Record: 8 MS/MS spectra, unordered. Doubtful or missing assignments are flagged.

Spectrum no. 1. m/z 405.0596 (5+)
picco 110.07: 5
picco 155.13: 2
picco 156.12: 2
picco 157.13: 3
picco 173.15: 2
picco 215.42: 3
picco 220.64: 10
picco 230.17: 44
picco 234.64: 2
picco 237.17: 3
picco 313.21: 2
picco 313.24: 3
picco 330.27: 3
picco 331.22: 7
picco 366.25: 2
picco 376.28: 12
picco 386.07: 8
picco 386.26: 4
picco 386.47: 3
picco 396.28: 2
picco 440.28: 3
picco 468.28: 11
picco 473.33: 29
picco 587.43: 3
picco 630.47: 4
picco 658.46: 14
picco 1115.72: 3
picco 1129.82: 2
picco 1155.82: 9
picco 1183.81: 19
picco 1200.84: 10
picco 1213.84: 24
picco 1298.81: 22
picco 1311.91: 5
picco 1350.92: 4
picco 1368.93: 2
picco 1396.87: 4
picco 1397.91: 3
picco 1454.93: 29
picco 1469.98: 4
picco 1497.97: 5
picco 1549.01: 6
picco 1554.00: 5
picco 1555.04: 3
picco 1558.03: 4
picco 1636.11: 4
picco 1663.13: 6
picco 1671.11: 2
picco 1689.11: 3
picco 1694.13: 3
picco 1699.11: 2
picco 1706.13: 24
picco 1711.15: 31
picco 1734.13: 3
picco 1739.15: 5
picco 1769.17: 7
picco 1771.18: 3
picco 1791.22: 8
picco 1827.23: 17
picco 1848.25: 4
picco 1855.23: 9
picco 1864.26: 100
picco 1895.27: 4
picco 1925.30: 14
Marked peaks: imm(H) 110.07, intact tag 230.17, b_2²⁺ 234.64, b_1 331.22, y_1 376.28, a_2 440.28, b_2 468.28, y_6 1397.91, y_7 1454.93, y_8 1554.00
Best match: (+229.16)-THVGSYK(+229.16)GK(+229.16)K(+229.16)
Chance of being right: 0.90
PTMs: a TMT 6/10/11-plex tag on the N-terminus, a TMT 6/10/11-plex tag on K7, a TMT 6/10/11-plex tag on K9 and a TMT 6/10/11-plex tag on K10 | Share of listed intensity explained: 20% | Protein's organism: Homo sapiens | Neutral mass: 2020.262 Da | Stretches of unproven order: S5-K9

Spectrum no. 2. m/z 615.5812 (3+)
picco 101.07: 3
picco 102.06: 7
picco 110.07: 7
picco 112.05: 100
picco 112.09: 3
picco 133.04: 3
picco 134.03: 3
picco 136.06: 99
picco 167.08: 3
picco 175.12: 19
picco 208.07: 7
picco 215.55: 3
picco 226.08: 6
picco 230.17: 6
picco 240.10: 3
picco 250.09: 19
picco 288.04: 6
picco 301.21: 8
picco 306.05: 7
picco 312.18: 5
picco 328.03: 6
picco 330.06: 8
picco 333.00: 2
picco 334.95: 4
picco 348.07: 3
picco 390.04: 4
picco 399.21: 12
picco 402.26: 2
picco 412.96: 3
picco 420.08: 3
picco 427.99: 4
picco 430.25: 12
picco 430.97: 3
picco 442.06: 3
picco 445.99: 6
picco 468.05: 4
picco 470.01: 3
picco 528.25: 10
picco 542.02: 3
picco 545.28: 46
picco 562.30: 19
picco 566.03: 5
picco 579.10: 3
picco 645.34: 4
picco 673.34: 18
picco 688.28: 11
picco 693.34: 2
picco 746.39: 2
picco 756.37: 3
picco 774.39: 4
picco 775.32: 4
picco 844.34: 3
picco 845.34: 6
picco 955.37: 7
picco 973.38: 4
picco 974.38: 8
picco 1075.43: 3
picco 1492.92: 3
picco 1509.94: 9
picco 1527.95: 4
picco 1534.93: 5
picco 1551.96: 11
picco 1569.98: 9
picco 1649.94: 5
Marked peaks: imm(Q) 101.07, imm(E) 102.06, imm(H) 110.07, imm(R-NH3) 112.09, imm(C(cam)) 133.04, y_1 175.12, intact tag 230.17, b_1 301.21, y_2 312.18, y_3 399.21, a_2 402.26, b_2 430.25, y_4 528.25, b_3 545.28, a_4 645.34, b_4 673.34, y_5 688.28, a_5 746.39, b_5-H2O 756.37, b_5 774.39, y_6 775.32, y_7-H3PO4 844.34, y_8-H3PO4 973.38
Best match: (+229.16)-AEDQTES(+79.97)SC(+57.02)ESHR
Chance of being right: 0.95
PTMs: a TMT 6/10/11-plex tag on the N-terminus, phosphorylation on S7 and carbamidomethylation on C9 | Share of listed intensity explained: 32% | Protein's organism: Homo sapiens | Neutral mass: 1843.722 Da | Stretches of unproven order: E6-S7

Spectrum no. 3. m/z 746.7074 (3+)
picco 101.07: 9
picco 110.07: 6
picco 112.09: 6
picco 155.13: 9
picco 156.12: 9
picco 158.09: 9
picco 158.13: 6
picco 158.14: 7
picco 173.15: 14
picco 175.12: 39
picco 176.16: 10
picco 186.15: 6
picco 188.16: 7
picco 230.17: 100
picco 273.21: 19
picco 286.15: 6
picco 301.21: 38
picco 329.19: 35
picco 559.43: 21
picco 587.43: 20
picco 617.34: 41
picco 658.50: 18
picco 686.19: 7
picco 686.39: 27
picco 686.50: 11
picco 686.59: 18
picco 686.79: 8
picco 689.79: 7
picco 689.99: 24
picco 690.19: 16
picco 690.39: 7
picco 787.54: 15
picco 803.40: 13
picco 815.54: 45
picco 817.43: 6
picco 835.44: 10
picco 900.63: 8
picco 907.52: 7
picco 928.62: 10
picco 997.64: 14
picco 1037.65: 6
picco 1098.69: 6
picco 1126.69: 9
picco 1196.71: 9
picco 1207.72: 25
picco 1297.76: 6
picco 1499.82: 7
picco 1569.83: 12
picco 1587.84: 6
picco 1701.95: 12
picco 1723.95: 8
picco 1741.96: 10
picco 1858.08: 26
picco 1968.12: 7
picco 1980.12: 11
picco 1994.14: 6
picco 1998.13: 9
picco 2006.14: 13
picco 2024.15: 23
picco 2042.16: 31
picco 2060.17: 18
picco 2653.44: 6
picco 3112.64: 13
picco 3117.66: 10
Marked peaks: imm(R-NH3) 112.09, y_1-NH3 158.09, y_1 175.12, intact tag 230.17, a_1 273.21, b_1 301.21, y_3 329.19, y_9-H3PO4 835.44, b_6 1037.65, b_8-H3PO4 1207.72
Best match: (+229.16)-APPAK(+229.16)NTS(+79.97)PGPVSS(+79.97)PGR
Chance of being right: 0.60
Close rivals: (+229.16)-APPAK(+229.16)NTS(+79.97)PGPVS(+79.97)SPGR (confidence 0.15); (+229.16)-APPAK(+229.16)NT(+79.97)SPGPVSS(+79.97)PGR (confidence 0.10); none of these (confidence 0.15)
Too few site-determining ions to place the modification firmly.
Protein's organism: Homo sapiens | Neutral mass: 2237.100 Da

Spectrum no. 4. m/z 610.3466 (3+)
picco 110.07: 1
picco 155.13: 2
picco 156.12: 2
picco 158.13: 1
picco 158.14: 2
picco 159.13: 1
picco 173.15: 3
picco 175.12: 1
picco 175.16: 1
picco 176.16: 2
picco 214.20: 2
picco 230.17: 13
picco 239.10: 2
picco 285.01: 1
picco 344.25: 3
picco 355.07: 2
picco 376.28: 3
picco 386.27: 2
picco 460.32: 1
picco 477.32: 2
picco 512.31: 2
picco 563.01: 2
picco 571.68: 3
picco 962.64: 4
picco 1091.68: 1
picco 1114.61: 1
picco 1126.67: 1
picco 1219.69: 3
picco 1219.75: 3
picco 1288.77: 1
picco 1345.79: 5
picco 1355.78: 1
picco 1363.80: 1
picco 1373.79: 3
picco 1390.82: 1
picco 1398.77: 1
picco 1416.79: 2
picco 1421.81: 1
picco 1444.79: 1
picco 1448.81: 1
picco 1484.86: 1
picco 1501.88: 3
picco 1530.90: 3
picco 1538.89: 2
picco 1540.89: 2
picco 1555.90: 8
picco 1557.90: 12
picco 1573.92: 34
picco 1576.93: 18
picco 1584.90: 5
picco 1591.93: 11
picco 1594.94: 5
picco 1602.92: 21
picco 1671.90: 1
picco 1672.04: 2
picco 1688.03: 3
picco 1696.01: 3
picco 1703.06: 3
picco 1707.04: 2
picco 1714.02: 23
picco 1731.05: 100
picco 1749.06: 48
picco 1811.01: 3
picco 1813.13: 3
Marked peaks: intact tag 230.17, y_1 376.28, b_1 386.27, y_2 477.32, b_3-H3PO4 512.31, y_4 962.64, y_5 1091.68, b_6-H3PO4 1126.67, y_6 1219.75, y_7-H3PO4 1288.77, y_8-H3PO4 1345.79, b_8-H3PO4 1355.78
Best match: (+229.16)-RGS(+79.97)QEK(+229.16)QTK(+229.16)
Chance of being right: 0.90
PTMs: a TMT 6/10/11-plex tag on the N-terminus, phosphorylation on S3, a TMT 6/10/11-plex tag on K6 and a TMT 6/10/11-plex tag on K9 | Share of listed intensity explained: 10% | Protein's organism: Homo sapiens | Neutral mass: 1828.018 Da | Stretches of unproven order: G2-S3, K6-Q7

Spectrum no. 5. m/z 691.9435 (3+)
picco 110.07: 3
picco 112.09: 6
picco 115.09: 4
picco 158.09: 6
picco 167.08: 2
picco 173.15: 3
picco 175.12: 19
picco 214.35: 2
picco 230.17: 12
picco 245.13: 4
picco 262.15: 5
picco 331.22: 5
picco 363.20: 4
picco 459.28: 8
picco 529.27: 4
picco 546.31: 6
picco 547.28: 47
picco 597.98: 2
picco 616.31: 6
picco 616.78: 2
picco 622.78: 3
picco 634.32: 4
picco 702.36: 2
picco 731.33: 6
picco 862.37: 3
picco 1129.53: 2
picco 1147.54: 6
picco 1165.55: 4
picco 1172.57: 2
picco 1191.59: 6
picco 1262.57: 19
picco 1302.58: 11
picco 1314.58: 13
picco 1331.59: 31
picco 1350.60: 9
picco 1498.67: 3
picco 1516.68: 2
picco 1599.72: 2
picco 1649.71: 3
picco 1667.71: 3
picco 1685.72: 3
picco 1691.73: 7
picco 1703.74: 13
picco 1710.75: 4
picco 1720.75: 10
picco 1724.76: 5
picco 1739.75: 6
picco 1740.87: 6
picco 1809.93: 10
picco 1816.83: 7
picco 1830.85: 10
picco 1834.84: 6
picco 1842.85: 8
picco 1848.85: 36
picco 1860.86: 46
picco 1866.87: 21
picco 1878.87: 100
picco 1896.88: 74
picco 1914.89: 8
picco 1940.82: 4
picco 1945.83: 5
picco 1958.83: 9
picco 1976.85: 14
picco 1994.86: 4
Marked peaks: imm(R-NH3) 112.09, y_1-NH3 158.09, y_1 175.12, intact tag 230.17, y_2-NH3 245.13, y_2 262.15, b_1 331.22, y_3 363.20, b_2 459.28, b_3 546.31, y_5 547.28, y_6-H3PO4 616.31, b_5-H3PO4 702.36, y_7-H3PO4 731.33, b_8-H3PO4 1147.54, b_9-H3PO4 1262.57
Best match: (+229.16)-TQSS(+79.97)SC(+57.02)ERDS(+79.97)PSTSR
Chance of being right: 0.50
Close rivals: (+229.16)-TQSSS(+79.97)C(+57.02)ERDS(+79.97)PSTSR (confidence 0.45)
Too few site-determining ions to place the modification firmly.
Protein's organism: Homo sapiens | Neutral mass: 2072.809 Da

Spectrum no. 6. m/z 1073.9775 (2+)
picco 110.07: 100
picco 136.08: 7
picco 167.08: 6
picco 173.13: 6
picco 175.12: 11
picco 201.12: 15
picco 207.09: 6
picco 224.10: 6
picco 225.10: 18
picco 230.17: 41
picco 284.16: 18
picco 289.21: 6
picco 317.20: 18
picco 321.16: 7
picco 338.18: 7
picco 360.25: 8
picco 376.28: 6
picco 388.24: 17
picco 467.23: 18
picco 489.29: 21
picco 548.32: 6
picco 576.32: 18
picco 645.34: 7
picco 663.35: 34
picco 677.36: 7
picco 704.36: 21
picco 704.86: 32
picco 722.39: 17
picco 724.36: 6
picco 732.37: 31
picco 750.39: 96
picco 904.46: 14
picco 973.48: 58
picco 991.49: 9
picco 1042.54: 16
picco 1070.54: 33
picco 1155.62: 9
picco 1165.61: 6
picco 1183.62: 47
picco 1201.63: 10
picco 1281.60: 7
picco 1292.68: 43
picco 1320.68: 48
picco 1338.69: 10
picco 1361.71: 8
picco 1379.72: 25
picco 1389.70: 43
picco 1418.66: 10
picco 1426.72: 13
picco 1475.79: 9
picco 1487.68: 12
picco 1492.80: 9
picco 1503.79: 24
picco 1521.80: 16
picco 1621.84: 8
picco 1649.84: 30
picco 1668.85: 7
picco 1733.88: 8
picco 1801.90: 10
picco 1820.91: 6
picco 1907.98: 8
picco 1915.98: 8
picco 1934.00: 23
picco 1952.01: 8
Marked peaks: imm(H) 110.07, y_2-H3PO4 201.12, intact tag 230.17, a_1 289.21, b_1 317.20, a_2 360.25, b_2 388.24, b_3 489.29, a_4 548.32, b_4 576.32, b_5-H2O 645.34, b_5 663.35, b_13-H3PO4²⁺ 704.36, b_13-H3PO4²⁺ M+1 704.86, a_6 722.39, b_6-H2O 732.37, b_6 750.39, b_8 904.46, b_9-H2O 973.48, b_9 991.49, b_10-H2O 1070.54, b_11-H2O 1183.62, b_11 1201.63, b_12-H2O 1320.68, b_12 1338.69, b_13-H2O 1487.68, b_15-H3PO4 1649.84
Best match: (+229.16)-SATSSSPGSPLHS(+79.97)LETS(+79.97)L
Chance of being right: 0.45
Close rivals: (+229.16)-SATSSSPGS(+79.97)PLHSLETS(+79.97)L (confidence 0.35); (+229.16)-SATSSSPGSPLHS(+79.97)LET(+79.97)SL (confidence 0.05); (+229.16)-SATSSSPGSPIHS(+79.97)LET(+79.97)SL (confidence 0.05)
Neutral mass: 2145.940 Da

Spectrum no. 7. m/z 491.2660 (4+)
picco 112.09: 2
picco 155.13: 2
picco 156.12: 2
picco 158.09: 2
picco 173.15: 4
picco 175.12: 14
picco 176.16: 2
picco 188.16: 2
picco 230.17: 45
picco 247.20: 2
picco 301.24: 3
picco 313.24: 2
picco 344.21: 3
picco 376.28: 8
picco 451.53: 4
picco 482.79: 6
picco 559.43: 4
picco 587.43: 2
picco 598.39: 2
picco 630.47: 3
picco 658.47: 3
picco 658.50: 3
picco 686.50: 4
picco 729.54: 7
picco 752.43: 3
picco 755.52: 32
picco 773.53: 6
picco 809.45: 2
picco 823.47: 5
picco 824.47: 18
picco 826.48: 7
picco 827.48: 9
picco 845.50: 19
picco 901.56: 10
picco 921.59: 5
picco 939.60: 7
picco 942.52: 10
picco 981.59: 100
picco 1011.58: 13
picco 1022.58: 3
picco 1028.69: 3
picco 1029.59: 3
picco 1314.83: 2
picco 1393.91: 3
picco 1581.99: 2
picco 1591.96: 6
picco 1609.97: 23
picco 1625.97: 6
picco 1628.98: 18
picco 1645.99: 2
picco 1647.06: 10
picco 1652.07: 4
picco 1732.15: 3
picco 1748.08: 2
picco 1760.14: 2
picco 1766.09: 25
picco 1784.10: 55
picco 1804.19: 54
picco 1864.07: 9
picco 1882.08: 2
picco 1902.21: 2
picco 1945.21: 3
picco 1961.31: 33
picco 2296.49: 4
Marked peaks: imm(R-NH3) 112.09, y_1-NH3 158.09, y_1 175.12, intact tag 230.17, a_1 301.24, a_2 658.50, b_2 686.50, b_3-H3PO4 755.52, y_5-H2O 827.48, y_5 845.50, y_7-H3PO4 1011.58
Best match: (+229.16)-VK(+229.16)S(+79.97)PS(+79.97)PK(+229.16)SER
Chance of being right: 0.50
Close rivals: (+229.16)-VK(+229.16)S(+79.97)PSPK(+229.16)S(+79.97)ER (confidence 0.25); (+229.16)-VK(+229.16)SPS(+79.97)PK(+229.16)S(+79.97)ER (confidence 0.15)
Too few site-determining ions to place the modification firmly.
Protein's organism: Homo sapiens | Neutral mass: 1961.035 Da

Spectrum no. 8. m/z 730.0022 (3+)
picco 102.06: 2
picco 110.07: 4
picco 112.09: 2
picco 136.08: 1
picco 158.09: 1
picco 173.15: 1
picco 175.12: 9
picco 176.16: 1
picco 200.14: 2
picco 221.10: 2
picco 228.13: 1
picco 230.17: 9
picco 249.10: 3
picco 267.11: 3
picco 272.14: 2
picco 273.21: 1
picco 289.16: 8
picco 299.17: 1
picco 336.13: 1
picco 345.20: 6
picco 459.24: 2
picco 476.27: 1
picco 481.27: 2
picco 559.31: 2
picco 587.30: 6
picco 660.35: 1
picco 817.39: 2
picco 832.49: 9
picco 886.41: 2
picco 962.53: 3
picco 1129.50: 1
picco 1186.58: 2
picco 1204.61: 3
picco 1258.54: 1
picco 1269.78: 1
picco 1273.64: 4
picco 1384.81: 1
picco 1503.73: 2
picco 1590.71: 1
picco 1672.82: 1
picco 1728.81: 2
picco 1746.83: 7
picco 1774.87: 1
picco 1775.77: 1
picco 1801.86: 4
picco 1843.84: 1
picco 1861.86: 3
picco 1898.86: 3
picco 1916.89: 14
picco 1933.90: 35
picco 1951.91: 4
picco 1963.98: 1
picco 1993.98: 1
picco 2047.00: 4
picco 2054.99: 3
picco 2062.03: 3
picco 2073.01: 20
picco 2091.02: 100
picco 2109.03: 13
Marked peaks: imm(E) 102.06, imm(R-NH3) 112.09, y_1-NH3 158.09, y_1 175.12, intact tag 230.17, y_2-NH3 272.14, y_2 289.16, b_1 345.20, b_3 459.24, y_6²⁺ 481.27, a_4 559.31, b_4 587.30, b_6 817.39, y_5 832.49, b_7-H3PO4 886.41, b_9-H3PO4 1129.50, y_8 1204.61, b_10-H3PO4 1258.54, y_9-H3PO4 1273.64, y_11-H3PO4 1503.73, b_12-H3PO4 1672.82, b_13-H3PO4 1801.86
Best match: (+229.16)-DGGQTES(+79.97)NEEGK(+229.16)ENR
Chance of being right: 0.98
PTMs: a TMT 6/10/11-plex tag on the N-terminus, phosphorylation on S7 and a TMT 6/10/11-plex tag on K12 | Share of listed intensity explained: 24% | Protein's organism: Homo sapiens | Neutral mass: 2186.985 Da | Stretches of unproven order: T5-E6, N8-E9, G11-E13

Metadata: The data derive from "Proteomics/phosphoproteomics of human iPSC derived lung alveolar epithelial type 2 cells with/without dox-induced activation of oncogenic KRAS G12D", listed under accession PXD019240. Sample: Homo sapiens. Proteins were proteolysed with trypsin. Spectrometer: Q Exactive HF-X. The peak lists were processed by MaxQuant, which moves fragments of known charge to their 1+ m/z.